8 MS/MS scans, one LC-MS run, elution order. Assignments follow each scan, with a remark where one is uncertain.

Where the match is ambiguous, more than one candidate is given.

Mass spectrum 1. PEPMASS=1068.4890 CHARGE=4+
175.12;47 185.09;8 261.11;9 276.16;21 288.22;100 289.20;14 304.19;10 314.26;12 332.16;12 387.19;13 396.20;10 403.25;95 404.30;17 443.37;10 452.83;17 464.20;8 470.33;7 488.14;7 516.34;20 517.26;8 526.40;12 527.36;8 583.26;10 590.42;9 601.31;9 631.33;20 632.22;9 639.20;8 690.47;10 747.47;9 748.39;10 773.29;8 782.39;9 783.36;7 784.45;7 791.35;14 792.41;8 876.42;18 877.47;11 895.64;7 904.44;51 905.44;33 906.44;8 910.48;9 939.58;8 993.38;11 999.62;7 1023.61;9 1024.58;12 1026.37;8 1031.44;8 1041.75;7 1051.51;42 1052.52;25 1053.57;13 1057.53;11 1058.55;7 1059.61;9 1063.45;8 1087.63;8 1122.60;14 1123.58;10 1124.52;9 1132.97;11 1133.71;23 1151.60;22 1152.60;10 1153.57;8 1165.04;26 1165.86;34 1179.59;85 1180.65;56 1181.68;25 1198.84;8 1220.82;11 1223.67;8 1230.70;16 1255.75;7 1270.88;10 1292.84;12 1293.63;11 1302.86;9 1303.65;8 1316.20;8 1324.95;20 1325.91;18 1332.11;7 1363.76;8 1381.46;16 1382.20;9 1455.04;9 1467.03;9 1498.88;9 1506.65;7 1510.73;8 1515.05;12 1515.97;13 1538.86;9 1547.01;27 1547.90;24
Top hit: FRC[Carbamidomethyl]PETLFQPSFIGMESAGIHETTYNSIM[Oxidation]KC[Trioxidation]DIDIR
Assignment confidence: high
Mods: carbamidomethylation on C3, oxidation on M29 and trioxidation on C31
Explained intensity: 57%
Order not shown by the fragments: F1-R2, P4-T6, P10-S11, I13-M15, A18-I28
Annotated peaks: 175.12 [y1+] | 276.16 [a2+] | 288.22 [y2+] | 304.19 [b2+] | 396.20 [b6++] | 403.25 [y3+] | 404.30 [y3+ 13C] | 452.83 [b7++] | 464.20 [b3+] | 516.34 [y4+] | 517.26 [y4+ 13C] | 526.40 [b8++] | 590.42 [b9++] | 631.33 [y5+] | 632.22 [y5+ 13C] | 782.39 [y6+] | 791.35 [b6+] | 792.41 [b6+ 13C] | 876.42 [a7+] | 904.44 [b7+] | 905.44 [b7+ 13C] | 910.48 [y7+] | 1051.51 [b8+] | 1052.52 [b8+ 13C] | 1057.53 [y8+] | 1122.60 [y19++] | 1151.60 [a9+] | 1165.86 [y20++] | 1179.59 [b9+] | 1180.65 [b9+ 13C] | 1230.70 [y21++] | 1363.76 [b11+] | 1381.46 [y24++] | 1510.73 [b12+] | 1547.01 [y27++]

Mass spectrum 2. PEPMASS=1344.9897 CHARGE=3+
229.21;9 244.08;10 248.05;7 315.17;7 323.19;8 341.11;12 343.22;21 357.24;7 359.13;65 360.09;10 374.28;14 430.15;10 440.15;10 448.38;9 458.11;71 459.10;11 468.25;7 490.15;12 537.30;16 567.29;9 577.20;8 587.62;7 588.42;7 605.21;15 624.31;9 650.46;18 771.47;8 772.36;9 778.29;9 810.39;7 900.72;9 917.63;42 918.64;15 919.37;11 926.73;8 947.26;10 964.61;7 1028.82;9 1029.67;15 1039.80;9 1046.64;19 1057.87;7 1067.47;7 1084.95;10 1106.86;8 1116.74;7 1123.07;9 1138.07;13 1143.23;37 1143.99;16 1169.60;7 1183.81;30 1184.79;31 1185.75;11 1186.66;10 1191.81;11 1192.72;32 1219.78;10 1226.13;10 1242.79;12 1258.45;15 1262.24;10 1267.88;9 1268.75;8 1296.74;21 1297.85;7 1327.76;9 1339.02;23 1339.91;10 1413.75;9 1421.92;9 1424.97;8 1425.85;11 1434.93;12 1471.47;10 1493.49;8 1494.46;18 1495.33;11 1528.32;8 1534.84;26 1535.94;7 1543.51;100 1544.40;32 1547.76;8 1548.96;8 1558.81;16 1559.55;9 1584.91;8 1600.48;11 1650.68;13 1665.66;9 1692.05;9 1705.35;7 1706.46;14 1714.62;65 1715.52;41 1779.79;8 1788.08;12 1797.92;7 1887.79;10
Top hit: DDQVFPMNPPKYDKIEDMAMMTHLHEPAVLYNLK at M+2
Assignment confidence: moderate
Not ruled out: DDQVFPMN[Deamidated]PPKYDKIEDMAMMTHLHEPAVLYNLK at M+1 - very low
Annotated peaks (first sequence): 341.11 [b3-H2O+] | 357.24 [y3-NH3+] | 359.13 [b3+] | 360.09 [b3+ 13C] | 374.28 [y3+] | 430.15 [a4+] | 440.15 [b4-H2O+] | 458.11 [b4+] | 459.10 [b4+ 13C] | 537.30 [y4+] | 577.20 [a5+] | 605.21 [b5+] | 650.46 [y5+] | 917.63 [y8+] | 918.64 [y8+ 13C] | 919.37 [a8+] | 947.26 [b8+] | 1046.64 [y9+] | 1057.87 [y18++] | 1143.23 [y29+++] | 1169.60 [y20-H2O++] | 1183.81 [b20++ or y10+] | 1242.79 [y21++] | 1267.88 [y32+++] | 1296.74 [y11+] | 1297.85 [y11+ 13C] | 1424.97 [b24++] | 1493.49 [b25++] | 1494.46 [y25++] | 1534.84 [y13+] | 1535.94 [y13+ 13C] | 1547.76 [b13+] | 1665.66 [y28++]

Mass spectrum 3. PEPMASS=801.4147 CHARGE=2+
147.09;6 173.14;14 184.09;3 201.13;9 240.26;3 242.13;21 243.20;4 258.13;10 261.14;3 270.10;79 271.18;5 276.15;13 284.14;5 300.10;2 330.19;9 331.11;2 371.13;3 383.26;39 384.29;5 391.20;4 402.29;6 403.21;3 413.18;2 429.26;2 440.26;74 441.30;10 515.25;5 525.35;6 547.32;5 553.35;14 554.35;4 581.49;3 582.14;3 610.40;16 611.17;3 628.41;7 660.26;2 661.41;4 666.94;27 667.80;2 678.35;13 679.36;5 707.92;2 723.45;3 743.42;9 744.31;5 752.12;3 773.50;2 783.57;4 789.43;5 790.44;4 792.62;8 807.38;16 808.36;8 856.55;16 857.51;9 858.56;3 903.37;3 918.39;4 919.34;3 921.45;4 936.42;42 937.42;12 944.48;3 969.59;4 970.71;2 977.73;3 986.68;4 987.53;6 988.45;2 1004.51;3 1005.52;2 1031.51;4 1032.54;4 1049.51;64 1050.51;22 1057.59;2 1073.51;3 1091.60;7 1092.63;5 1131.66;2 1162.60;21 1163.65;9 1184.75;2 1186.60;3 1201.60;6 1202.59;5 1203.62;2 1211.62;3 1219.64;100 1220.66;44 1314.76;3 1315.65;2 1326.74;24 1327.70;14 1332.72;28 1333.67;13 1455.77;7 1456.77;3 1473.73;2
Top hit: [Formyl]-AGLLGLLEEMRDEK
Assignment confidence: high
Mods: formylation on the N-terminus
Explained intensity: 77%
Order not shown by the fragments: A1-G2
Annotated peaks: 147.09 [y1+] | 242.13 [a3+] | 258.13 [y2-H2O+] | 270.10 [b3+] | 276.15 [y2+] | 383.26 [b4+] | 384.29 [b4+ 13C] | 391.20 [y3+] | 440.26 [b5+] | 441.30 [b5+ 13C] | 547.32 [y4+] | 553.35 [b6+] | 554.35 [b6+ 13C] | 610.40 [y10++] | 660.26 [y5-H2O+] | 661.41 [y5-NH3+] | 666.94 [y11++] | 678.35 [y5+] | 679.36 [y5+ 13C] | 723.45 [y12++] | 789.43 [y6-H2O+] | 807.38 [y6+] | 808.36 [y6+ 13C] | 918.39 [y7-H2O+] | 936.42 [y7+] | 937.42 [y7+ 13C] | 1031.51 [y8-H2O+] | 1032.54 [y8-NH3+] | 1049.51 [y8+] | 1050.51 [y8+ 13C] | 1162.60 [y9+] | 1163.65 [y9+ 13C] | 1201.60 [y10-H2O+] | 1211.62 [b11+] | 1219.64 [y10+] | 1220.66 [y10+ 13C] | 1314.76 [y11-H2O+] | 1326.74 [b12+] | 1327.70 [b12+ 13C] | 1332.72 [y11+] | 1333.67 [y11+ 13C] | 1455.77 [b13+] | 1456.77 [b13+ 13C]

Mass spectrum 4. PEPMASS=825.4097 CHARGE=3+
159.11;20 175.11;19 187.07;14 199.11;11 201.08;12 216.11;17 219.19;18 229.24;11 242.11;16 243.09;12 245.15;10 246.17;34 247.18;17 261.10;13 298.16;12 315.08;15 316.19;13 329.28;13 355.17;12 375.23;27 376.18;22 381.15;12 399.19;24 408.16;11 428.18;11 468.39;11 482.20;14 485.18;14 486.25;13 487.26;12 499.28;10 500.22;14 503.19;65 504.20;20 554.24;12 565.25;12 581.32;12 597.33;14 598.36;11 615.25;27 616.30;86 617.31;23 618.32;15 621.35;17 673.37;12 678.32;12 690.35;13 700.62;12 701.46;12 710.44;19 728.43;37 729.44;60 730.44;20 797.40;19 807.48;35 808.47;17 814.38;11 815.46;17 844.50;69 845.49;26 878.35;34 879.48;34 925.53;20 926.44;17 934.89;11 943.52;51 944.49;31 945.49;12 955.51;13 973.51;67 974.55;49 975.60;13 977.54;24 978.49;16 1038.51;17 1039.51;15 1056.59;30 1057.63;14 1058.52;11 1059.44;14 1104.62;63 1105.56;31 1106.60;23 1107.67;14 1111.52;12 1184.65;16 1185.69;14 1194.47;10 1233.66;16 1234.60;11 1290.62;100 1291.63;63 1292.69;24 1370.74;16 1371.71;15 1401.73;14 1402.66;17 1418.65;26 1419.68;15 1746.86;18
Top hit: [Formyl]-KLETDISQIQGEMEDIIQEAR
Assignment confidence: moderate
Not ruled out: K[Formyl]LETDISQIQGEMEDIIQEAR - very low
Annotated peaks (first sequence): 175.11 [y1+] | 246.17 [y2+] | 375.23 [y3+] | 399.19 [b3+] | 408.16 [b7++] | 500.22 [b4+] | 503.19 [y4+] | 504.20 [y4+ 13C] | 597.33 [b5-H2O+] | 615.25 [b5+] | 616.30 [y5+] | 621.35 [b11++] | 728.43 [b6+] | 729.44 [y6+] | 730.44 [y6+ 13C] | 797.40 [b7-H2O+] | 815.46 [b7+] | 844.50 [y7+] | 845.49 [y7+ 13C] | 925.53 [b8-H2O+] | 943.52 [b8+] | 944.49 [b8+ 13C] | 955.51 [y8-H2O+] | 973.51 [y8+] | 974.55 [y8+ 13C] | 977.54 [b17-H2O++] | 1038.51 [y18++ or b9-H2O+] | 1056.59 [b9+] | 1057.63 [b9+ 13C] | 1104.62 [y9+] | 1105.56 [y9+ 13C] | 1184.65 [b10+] | 1185.69 [b10+ 13C] | 1233.66 [y10+] | 1234.60 [y10+ 13C] | 1290.62 [y11+] | 1291.63 [y11+ 13C] | 1370.74 [b12+] | 1371.71 [b12+ 13C] | 1418.65 [y12+] | 1419.68 [y12+ 13C] | 1746.86 [y15+]

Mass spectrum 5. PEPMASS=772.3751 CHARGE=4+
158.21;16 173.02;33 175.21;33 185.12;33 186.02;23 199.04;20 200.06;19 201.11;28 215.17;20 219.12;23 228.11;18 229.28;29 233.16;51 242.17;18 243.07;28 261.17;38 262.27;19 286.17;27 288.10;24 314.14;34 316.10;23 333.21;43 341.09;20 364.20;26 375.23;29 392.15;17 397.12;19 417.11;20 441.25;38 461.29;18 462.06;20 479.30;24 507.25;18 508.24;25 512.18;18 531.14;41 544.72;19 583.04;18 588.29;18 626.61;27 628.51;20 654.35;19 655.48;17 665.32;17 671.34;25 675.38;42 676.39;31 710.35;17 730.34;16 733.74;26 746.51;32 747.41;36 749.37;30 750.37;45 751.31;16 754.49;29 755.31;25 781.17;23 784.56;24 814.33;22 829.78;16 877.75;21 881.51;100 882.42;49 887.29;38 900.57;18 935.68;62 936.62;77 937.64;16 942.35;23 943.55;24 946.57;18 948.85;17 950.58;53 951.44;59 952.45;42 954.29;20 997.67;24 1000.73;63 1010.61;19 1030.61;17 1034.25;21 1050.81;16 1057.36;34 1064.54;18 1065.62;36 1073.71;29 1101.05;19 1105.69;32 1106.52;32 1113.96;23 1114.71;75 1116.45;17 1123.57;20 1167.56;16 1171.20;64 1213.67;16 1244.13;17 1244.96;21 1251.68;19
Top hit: GDLENAFLNLVQC[Glutathione]IQNKPLYFADR
Assignment confidence: high
Mods: glutathionylation on C13
Explained intensity: 24%
Order not shown by the fragments: G1-D2, E4-A6, V11-Q12, C13-I14, N16-K17, F21-D23
Annotated peaks: 173.02 [b2+] | 175.21 [y1+] | 286.17 [b3+] | 441.25 [y7++] | 508.24 [y4+] | 626.61 [y10++] | 654.35 [y5-NH3+] | 671.34 [y5+] | 730.34 [b7-NH3+] | 747.41 [b7+] | 784.56 [y6+] | 881.51 [y7+] | 882.42 [y7+ 13C] | 887.29 [y12++] | 1000.73 [y14++] | 1057.36 [y15++] | 1113.96 [y16++] | 1123.57 [y9+] | 1244.13 [y18++] | 1251.68 [y10+]

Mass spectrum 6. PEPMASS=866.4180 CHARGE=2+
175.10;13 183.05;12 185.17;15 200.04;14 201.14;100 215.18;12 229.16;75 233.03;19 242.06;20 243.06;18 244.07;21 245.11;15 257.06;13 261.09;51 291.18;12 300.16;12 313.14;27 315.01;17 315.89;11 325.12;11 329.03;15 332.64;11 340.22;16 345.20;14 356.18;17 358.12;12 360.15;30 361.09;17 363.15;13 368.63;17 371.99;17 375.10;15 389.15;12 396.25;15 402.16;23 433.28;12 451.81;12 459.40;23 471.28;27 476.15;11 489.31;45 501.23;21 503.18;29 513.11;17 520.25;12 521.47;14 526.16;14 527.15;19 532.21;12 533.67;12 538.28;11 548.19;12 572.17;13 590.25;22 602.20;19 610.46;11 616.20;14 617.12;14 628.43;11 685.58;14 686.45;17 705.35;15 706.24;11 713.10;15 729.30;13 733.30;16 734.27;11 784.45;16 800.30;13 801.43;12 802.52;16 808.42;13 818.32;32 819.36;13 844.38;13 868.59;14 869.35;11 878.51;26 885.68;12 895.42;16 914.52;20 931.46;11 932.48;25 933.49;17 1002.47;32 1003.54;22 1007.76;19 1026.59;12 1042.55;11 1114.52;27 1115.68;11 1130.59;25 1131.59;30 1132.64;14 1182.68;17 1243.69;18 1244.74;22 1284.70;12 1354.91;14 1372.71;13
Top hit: DLMELQALIDSHFEA
Assignment confidence: very high
Mods: none
Explained intensity: 30%
Order not shown by the fragments: D1-L2, H12-A15
Annotated peaks: 201.14 [a2+] | 229.16 [b2+] | 360.15 [b3+] | 471.28 [b4-H2O+] | 489.31 [b4+] | 503.18 [y4+] | 590.25 [y5+] | 602.20 [b5+] | 705.35 [y6+] | 818.32 [y7+] | 819.36 [y7+ 13C] | 914.52 [b8+] | 931.46 [y8+] | 1002.47 [y9+] | 1003.54 [y9+ 13C] | 1130.59 [y10+] | 1243.69 [y11+] | 1372.71 [y12+]

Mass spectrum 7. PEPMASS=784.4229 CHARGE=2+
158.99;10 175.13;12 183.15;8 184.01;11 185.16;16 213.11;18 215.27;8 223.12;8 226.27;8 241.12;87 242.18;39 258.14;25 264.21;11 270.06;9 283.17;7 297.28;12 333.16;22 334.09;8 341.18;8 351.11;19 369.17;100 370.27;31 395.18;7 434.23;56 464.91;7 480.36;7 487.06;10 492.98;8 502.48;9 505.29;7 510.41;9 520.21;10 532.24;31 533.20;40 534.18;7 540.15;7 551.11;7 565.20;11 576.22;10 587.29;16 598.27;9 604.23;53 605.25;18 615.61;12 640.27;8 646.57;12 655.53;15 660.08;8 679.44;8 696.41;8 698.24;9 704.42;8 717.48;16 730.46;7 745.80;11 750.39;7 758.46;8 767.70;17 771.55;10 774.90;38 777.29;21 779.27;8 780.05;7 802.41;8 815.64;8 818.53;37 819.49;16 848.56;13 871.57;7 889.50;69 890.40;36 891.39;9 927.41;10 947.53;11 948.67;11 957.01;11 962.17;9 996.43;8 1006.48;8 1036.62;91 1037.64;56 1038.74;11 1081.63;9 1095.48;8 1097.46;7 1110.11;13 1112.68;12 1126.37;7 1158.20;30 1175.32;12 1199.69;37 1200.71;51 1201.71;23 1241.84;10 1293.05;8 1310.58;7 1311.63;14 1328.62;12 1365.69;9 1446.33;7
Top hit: [Formyl]-VIQYFATIAVTGEK
Assignment confidence: moderate
Annotated peaks: 213.11 [a2+] | 223.12 [b2-H2O+] | 241.12 [b2+] | 258.14 [y2-H2O+] | 333.16 [y3+] | 341.18 [a3+] | 351.11 [b3-H2O+] | 369.17 [b3+] | 370.27 [b3+ 13C] | 434.23 [y4+] | 532.24 [b4+] | 533.20 [y5+] | 534.18 [y5+ 13C] | 587.29 [y6-NH3+] | 604.23 [y6+] | 605.25 [y6+ 13C] | 679.44 [b5+] | 717.48 [y7+] | 750.39 [b6+] | 818.53 [y8+] | 819.49 [y8+ 13C] | 871.57 [y9-H2O+] | 889.50 [y9+] | 890.40 [y9+ 13C] | 947.53 [b8-NH3+] | 1036.62 [y10+] | 1037.64 [y10+ 13C] | 1199.69 [y11+] | 1310.58 [y12-NH3+]

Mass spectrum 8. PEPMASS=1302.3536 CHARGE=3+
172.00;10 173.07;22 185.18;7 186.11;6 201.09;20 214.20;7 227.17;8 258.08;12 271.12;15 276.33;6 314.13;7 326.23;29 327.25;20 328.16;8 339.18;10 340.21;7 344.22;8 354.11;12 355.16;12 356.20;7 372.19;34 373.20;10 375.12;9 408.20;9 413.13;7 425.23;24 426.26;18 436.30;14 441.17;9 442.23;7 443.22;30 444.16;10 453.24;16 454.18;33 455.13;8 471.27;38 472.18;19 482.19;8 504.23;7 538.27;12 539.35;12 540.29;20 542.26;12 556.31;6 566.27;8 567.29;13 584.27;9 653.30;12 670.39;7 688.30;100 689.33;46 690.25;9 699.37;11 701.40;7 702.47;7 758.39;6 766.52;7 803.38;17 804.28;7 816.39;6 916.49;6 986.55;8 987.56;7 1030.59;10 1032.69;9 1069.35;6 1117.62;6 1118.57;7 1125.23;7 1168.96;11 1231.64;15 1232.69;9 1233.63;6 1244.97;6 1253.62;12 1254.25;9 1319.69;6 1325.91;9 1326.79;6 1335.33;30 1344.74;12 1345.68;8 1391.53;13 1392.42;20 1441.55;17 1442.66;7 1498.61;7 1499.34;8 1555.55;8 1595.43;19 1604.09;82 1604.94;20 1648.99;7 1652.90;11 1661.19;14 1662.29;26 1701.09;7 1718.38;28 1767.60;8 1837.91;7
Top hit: SLGNVIDPLDVIYGISLQGLHN[Deamidated]QLLNSNLDPSEVEK
Assignment confidence: low
Not ruled out: SLGNVIDPLDVIYGISLQGLHNQ[Deamidated]LLNSNLDPSEVEK - very low; SLGNVIDPLDVIYGISLQGLHNQLLN[Deamidated]SNLDPSEVEK - very low
Annotated peaks (first sequence): 173.07 [a2+] | 201.09 [b2+] | 258.08 [b3+] | 344.22 [a4+] | 354.11 [b4-H2O+] | 355.16 [b4-NH3+] | 372.19 [b4+] | 373.20 [b4+ 13C] | 375.12 [y3+] | 443.22 [a5+] | 453.24 [b5-H2O+] | 454.18 [b5-NH3+] | 455.13 [b5-NH3+ 13C] | 471.27 [b5+] | 504.23 [y4+] | 556.31 [a6+] | 566.27 [b6-H2O+] | 567.29 [b6-NH3+] | 584.27 [b6+] | 670.39 [y6-H2O+] | 688.30 [y6+] | 689.33 [y6+ 13C] | 699.37 [b7+] | 803.38 [y7+] | 804.28 [y7+ 13C] | 916.49 [y8+] | 1030.59 [y9+] | 1117.62 [y10+] | 1125.23 [y20++] | 1168.96 [y21++] | 1231.64 [y11+] | 1232.69 [y11+ 13C] | 1253.62 [y23++] | 1335.33 [y24++] | 1344.74 [y12+] | 1345.68 [y12+ 13C] | 1391.53 [y25++] | 1441.55 [y26++] | 1555.55 [y28++] | 1604.09 [y29++] | 1648.99 [b31-H2O++] | 1661.19 [y30++] | 1718.38 [y31++] | 1767.60 [y32++] | 1837.91 [y16+]

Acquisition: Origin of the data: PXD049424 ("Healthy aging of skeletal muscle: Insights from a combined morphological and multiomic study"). The sample was prepared from Homo sapiens. Sample details: material: skeletal muscle biopsy; clinical group: healthy (no neuromuscular disorder); extract: whole tissue protein lysate, tryptic digest. Proteolysis: trypsin. Acquisition details: instrument Orbitrap Fusion Lumos, fragmentation HCD. The fragment scans are low resolution (about ±0.5 m/z).